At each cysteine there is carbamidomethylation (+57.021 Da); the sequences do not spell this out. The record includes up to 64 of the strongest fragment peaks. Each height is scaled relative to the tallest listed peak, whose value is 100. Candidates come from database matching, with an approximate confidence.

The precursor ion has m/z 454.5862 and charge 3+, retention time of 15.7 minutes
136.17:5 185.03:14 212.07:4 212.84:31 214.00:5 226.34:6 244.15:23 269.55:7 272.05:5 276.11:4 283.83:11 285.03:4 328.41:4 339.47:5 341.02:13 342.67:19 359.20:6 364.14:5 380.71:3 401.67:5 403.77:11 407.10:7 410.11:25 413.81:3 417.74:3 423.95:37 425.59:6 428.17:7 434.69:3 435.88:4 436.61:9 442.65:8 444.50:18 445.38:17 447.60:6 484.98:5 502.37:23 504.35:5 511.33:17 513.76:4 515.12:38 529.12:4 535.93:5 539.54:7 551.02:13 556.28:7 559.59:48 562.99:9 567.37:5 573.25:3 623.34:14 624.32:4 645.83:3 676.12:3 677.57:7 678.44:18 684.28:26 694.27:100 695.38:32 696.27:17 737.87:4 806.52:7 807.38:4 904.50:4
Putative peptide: KVISQQYGVDPK
How sure: 0.99
Alternative assignments: none
Modifications: none
Theoretical neutral mass: 1360.7351 Da
Mass error: +1.3 ppm
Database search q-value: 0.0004
Protein: L-lactate dehydrogenase (C8U37_104131, A0A2T5INU9)
Species: Trichococcus patagoniensis
Measured neutral mass: 1360.737 Da
Order not shown by the fragments: K1-I3, P11-K12
Marked peaks: 244.15 = y2+, 341.02 = b3+ or y3-H2O+, 342.67 = b6++, 359.20 = y3+, 403.77 = y7++, 410.11 = b4-H2O+, 423.95 = b7++, 428.17 = b4+, 502.37 = b9++ or y9-H2O++, 511.33 = y9++, 515.12 = y5+, 556.28 = b5+, 559.59 = b10++, 678.44 = y6+, 684.28 = b6+, 904.50 = b8+

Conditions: Sample origin: Trichococcus patagoniensis. The sample: strain: DSM 18806T; material: cells; treatment: growth at 30 °C; extract: French press lysate, in-gel tryptic digest; fraction: gel slice c. Enzymatic digestion was performed using trypsin. The instrument in this experiment was LTQ Orbitrap; ions were fragmented by CID. Low-resolution MS/MS; allow 0.5 m/z on fragment masses.